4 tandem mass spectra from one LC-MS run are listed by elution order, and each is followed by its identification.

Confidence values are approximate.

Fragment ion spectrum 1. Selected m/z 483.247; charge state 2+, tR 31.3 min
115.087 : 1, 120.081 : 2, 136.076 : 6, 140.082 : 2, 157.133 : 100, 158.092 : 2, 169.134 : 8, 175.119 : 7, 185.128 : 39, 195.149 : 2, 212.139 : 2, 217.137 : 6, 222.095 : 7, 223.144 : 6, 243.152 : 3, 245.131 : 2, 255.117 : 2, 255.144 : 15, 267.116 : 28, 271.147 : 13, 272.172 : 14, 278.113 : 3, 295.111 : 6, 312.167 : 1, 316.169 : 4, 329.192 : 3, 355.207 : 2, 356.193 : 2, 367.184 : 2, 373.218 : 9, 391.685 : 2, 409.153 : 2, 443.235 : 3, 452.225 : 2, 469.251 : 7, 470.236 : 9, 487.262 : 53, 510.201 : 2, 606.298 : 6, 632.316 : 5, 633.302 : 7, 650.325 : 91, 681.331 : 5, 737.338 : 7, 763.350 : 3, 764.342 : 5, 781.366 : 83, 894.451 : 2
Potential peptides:
1. ALMYNTPR (99%)
Modifications: none | Bond coverage: 7 of 7
Matched peaks: [(136.08, "Y immonium"), (157.13, "a2"), (158.09, "y1-NH3"), (175.12, "y1"), (185.13, "b2"), (217.14, "LM-CO internal"), (245.13, "LM internal"), (255.14, "y2-NH3"), (267.12, "MY-CO internal"), (272.17, "y2"), (278.11, "YN internal"), (295.11, "MY internal"), (316.17, "b3"), (355.21, "y3-H2O"), (356.19, "y3-NH3"), (373.22, "y3"), (409.15, "MYN internal"), (469.25, "y4-H2O"), (470.24, "y4-NH3"), (487.26, "y4"), (510.20, "MYNT internal"), (632.32, "y5-H2O"), (633.30, "y5-NH3"), (650.33, "y5"), (763.35, "y6-H2O"), (764.34, "y6-NH3"), (781.37, "y6"), (894.45, "y7")]

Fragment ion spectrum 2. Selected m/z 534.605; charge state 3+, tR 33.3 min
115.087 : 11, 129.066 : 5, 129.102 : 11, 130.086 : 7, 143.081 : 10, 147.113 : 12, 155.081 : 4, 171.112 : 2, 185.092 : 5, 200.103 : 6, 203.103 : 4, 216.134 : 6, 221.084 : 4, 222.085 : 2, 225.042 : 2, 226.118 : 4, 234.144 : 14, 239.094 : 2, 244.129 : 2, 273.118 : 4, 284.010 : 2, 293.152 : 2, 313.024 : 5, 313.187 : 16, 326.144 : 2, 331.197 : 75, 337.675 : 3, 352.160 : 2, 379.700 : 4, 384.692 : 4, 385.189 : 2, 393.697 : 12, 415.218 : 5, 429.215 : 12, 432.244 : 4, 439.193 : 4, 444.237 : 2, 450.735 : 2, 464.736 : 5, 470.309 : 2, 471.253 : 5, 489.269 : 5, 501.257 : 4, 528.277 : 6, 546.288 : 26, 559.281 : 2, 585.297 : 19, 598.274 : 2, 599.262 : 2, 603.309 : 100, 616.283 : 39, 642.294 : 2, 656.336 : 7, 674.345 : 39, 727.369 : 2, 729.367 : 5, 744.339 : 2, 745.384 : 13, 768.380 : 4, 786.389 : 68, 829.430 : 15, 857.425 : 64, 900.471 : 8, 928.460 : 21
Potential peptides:
1. RTWGDLGAAAGGGTPSK (99%)
Modifications: none | Bond coverage: 14 of 16 | Protein's organism: Homo sapiens
Matched peaks: [(115.09, "AA-CO internal"), (129.07, "GA internal"), (129.10, "y1-H2O"), (130.09, "y1-NH3"), (143.08, "AA internal"), (147.11, "y1"), (171.11, "LG internal"), (185.09, "PS internal"), (200.10, "GAA internal"), (216.13, "y2-H2O"), (234.14, "y2"), (273.12, "GGGT internal"), (293.15, "y7-H2O^2"), (313.19, "y3-H2O"), (331.20, "y3"), (337.68, "y8^2"), (384.69, "b7-H2O^2"), (393.70, "b7^2"), (415.22, "y4-NH3"), (429.22, "b8^2"), (432.24, "y4"), (444.24, "b3"), (464.74, "b9^2"), (471.25, "y5-H2O"), (489.27, "y5"), (501.26, "b4"), (528.28, "y6-H2O"), (546.29, "y6"), (585.30, "y7-H2O"), (598.27, "b5-H2O"), (599.26, "b5-NH3"), (603.31, "y7"), (616.28, "b5"), (656.34, "y8-H2O"), (674.35, "y8"), (727.37, "y9-H2O"), (729.37, "b6"), (745.38, "y9"), (768.38, "b7-H2O"), (786.39, "b7"), (829.43, "a8"), (857.43, "b8"), (900.47, "a9"), (928.46, "b9")]

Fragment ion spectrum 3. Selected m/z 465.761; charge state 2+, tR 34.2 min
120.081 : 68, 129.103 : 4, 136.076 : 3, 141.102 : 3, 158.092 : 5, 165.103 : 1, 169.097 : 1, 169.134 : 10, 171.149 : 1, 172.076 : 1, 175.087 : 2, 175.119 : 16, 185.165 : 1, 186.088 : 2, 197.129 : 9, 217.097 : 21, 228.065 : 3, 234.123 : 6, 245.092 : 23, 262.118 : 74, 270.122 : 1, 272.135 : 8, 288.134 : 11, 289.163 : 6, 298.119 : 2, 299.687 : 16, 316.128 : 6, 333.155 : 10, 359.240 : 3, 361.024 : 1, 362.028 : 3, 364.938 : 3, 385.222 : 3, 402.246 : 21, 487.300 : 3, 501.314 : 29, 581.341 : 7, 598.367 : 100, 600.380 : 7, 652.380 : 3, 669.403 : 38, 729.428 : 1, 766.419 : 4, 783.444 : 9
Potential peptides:
1. FNAPVINR (99%)
Modifications: none | Bond coverage: 7 of 7 | Protein's organism: Homo sapiens
Matched peaks: [(120.08, "F immonium"), (141.10, "AP-CO internal"), (158.09, "y1-NH3"), (169.10, "AP internal"), (169.13, "PV-CO internal"), (175.12, "y1"), (186.09, "NA internal"), (197.13, "PV internal"), (234.12, "a2"), (245.09, "b2-NH3"), (262.12, "b2"), (272.14, "y2-NH3"), (289.16, "y2"), (299.69, "y5^2"), (316.13, "b3-NH3"), (333.16, "b3"), (385.22, "y3-NH3"), (402.25, "y3"), (501.31, "y4"), (581.34, "y5-NH3"), (598.37, "y5"), (652.38, "y6-NH3"), (669.40, "y6"), (766.42, "y7-NH3"), (783.44, "y7")]

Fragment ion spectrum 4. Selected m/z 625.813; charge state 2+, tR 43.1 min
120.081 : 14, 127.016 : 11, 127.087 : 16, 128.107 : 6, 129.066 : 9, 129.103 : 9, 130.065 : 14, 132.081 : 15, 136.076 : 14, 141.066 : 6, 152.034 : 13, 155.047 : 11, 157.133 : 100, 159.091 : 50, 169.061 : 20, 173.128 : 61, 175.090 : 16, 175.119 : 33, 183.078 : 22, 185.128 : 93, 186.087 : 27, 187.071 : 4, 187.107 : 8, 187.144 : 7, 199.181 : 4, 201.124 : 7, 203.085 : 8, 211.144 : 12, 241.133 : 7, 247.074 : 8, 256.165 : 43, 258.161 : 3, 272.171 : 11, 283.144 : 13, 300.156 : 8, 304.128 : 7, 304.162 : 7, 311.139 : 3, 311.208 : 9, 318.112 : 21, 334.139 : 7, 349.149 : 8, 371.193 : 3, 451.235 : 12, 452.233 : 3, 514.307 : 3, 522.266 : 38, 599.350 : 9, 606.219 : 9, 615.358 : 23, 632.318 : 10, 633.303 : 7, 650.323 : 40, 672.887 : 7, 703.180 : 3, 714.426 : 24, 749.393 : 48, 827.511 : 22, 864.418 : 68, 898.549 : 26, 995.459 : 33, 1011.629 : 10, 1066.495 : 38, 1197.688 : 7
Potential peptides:
1. (carb)-LVMDVQAFER (99%)
Modifications: carbamylation on the N-terminus | Bond coverage: 7 of 9 | Protein's organism: Homo sapiens
Matched peaks: [(120.08, "F immonium"), (129.10, "a1"), (175.12, "y1"), (256.17, "b2"), (304.16, "y2"), (522.27, "y4"), (632.32, "y5-H2O"), (633.30, "y5-NH3"), (650.32, "y5"), (749.39, "y6"), (864.42, "y7"), (995.46, "y8")]

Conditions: The sample was sourced from Homo sapiens. Fragmentation: HCD.